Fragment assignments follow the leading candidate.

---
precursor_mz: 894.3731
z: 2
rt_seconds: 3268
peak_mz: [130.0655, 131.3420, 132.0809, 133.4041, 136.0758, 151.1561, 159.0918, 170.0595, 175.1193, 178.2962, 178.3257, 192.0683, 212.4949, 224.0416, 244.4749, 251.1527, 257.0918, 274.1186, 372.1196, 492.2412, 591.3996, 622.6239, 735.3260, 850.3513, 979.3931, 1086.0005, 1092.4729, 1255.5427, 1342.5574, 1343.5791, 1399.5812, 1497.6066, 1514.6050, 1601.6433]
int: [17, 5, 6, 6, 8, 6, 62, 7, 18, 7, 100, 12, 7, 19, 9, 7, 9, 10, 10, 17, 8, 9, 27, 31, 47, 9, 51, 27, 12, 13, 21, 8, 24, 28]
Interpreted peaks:
| m/z | ion |
|---|---|
| 175.1193 | y1 +R |
| 492.2412 | y3 +MW |
| 735.3260 | y5 +QD |
| 850.3513 | y6 +D |
| 979.3931 | y7 +E |
| 1092.4729 | y8 +L |
| 1255.5427 | y9 +Y |
| 1342.5574 | y10 +S |
| 1399.5812 | y11 +G |
| 1514.6050 | y12 +D |
| 1601.6433 | y13 +S |
| 274.1186 | b2 +WS |
| 1497.6066 | y12-NH3 |
| 136.0758 | imm Y |
| 159.0918 | imm W |
Candidate: WSDGSYLEDQDMWR
Posterior probability: 99%
Modifications: none
Calculated mass: 1786.7257 Da
Matched intensity: 60%
Bonds covered: 11 of 13
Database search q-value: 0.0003
Precursor neutral mass: 1786.732 Da
Residues whose order the peaks leave open: Q10-D11, M12-W13

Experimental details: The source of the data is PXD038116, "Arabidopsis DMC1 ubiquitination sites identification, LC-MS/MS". Sample conditions: organism: Arabidopsis thaliana; material: recombinant DMC1 protein purified from Escherichia coli; treatment: in vitro ubiquitination assay. Digestion enzyme: trypsin. Measurements were performed with Orbitrap Fusion Lumos as the instrument.